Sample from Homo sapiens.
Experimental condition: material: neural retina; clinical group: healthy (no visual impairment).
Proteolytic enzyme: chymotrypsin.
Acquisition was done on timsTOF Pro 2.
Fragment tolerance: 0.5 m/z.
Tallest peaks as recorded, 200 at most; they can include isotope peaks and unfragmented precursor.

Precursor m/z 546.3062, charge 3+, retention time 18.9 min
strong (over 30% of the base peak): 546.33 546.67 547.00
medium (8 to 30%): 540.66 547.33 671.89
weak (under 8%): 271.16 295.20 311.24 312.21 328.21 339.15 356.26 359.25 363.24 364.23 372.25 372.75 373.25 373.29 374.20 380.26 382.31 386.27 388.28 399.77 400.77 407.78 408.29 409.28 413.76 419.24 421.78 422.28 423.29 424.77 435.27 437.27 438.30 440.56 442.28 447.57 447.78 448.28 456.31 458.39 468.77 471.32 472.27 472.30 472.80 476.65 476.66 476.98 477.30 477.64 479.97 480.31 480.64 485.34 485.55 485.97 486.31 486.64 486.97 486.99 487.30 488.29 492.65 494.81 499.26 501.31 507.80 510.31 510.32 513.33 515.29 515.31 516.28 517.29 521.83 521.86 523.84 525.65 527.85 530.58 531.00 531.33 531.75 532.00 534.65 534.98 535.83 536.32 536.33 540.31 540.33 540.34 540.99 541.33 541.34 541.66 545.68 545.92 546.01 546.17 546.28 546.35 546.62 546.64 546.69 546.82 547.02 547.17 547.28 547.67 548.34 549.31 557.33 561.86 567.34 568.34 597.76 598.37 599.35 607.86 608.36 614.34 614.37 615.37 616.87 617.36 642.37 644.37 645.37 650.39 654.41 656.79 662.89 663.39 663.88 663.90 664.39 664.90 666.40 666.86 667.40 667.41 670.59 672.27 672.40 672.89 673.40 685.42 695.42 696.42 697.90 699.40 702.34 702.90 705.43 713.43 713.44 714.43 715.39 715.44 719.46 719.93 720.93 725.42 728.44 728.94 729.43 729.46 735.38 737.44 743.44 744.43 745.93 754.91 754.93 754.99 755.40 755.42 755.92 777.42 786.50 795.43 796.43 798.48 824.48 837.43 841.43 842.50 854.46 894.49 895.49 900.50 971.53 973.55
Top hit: KNIC[+57.0215]KVVEVGSKIY, probability 99%
Calculated monoisotopic mass: 1635.9018 Da | Mass error: -3.1 ppm | Intensity explained: 16% | Bond coverage: 12 of 13 | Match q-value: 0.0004 | Source protein: Pyruvate kinase PKM (PKM, P14618) | Location: 162-175 | Taxon: Homo sapiens | Measured neutral mass: 1635.897 Da | Order not fixed by the main ion series: C4-K5
Peak identities: 540.66 is parent-18^3 | 671.89 is b12^2 | 728.44 is b13^2 | 795.43 is y7 | 567.34 is y5 | 666.40 is y6 | 894.49 is y8 | 421.78 is b7^2 | 535.83 is b9^2 | 372.25 is b6^2 | 568.34 is y5 iso1 | 796.43 is y7 iso1 | 743.44 is b6 | 754.93 is y13^2 | 607.86 is b11^2 | 842.50 is b7 | 644.37 is b5 | 697.90 is y12^2 | 295.20 is y2 | 356.26 is b3 | 499.26 is b4-17 | 895.49 is y8 iso1 | 971.53 is b8 | 744.43 is b6 iso1 | 510.32 is y4